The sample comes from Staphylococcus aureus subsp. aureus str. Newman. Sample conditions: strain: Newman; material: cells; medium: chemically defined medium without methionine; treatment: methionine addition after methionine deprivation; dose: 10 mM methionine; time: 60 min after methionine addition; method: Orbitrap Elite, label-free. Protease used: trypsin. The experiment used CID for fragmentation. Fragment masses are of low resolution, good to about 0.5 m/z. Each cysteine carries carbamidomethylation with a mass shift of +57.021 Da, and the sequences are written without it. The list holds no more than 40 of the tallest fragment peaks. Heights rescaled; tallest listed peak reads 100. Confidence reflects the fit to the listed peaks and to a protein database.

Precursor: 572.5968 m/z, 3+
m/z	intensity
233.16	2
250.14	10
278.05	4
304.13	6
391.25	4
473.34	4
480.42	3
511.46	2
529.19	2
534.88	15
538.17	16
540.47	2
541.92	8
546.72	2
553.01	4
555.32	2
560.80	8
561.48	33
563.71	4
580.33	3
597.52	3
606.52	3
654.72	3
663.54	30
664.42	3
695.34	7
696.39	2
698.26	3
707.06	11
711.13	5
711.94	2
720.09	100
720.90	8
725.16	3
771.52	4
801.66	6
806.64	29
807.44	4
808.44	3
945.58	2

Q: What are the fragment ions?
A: 250.14 a2 | 278.05 b2 | 304.13 y2 | 391.25 b3 | 473.34 y7^2+ | 511.46 b8^2+ | 534.88 y12^3+ | 541.92 y8^2+ | 580.33 y4 | 606.52 y9^2+ | 663.54 y10^2+ | 695.34 y5 | 696.39 y5 M+1 | 707.06 b11^2+ | 720.09 y11^2+ | 801.66 y12^2+ | 945.58 y7

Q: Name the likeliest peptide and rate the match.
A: NYLNEHHIDFEER [firm]

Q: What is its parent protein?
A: Redoxin faimily protein NrdH (nrdH, A0A0H3KC34), residues 20 to 32.

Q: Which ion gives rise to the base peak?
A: Identity of m/z 720.09: y11^2+ - the last 11 residues (LNEHHIDFEER), charge 2+.